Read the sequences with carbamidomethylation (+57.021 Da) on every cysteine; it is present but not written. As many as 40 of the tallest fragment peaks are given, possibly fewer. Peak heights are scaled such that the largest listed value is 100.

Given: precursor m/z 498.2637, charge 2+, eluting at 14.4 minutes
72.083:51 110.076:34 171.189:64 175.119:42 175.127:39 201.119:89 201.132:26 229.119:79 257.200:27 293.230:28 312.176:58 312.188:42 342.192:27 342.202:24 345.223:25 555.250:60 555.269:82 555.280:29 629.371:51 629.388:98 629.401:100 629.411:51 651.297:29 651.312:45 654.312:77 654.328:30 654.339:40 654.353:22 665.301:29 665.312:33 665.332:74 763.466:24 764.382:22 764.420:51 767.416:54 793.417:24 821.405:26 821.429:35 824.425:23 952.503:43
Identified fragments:
immonium V 72.083
y1 175.119
b2 229.119
y2 312.176
b3 342.202
y4 555.269
y5 654.328
y6 767.416
a7 793.417
b7 821.405
Sequence: DLLVQDHR
Reliability: confident
PTMs: none | Molecular formula: C42H70N14O14 | Calculated mass: 994.5196 Da | Share of listed intensity explained: 26% | Protein's organism: Streptomyces globisporus

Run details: The sample originates from Streptomyces globisporus. Sample details: material: mycelium; setting: rhizosphere isolate of wild medicinal plants; medium: ISP-4 broth; time: 3 days growth; extract: intracellular proteins, tryptic digest. Peptides were produced with trypsin as the protease. For these measurements the instrument was TripleTOF 5600.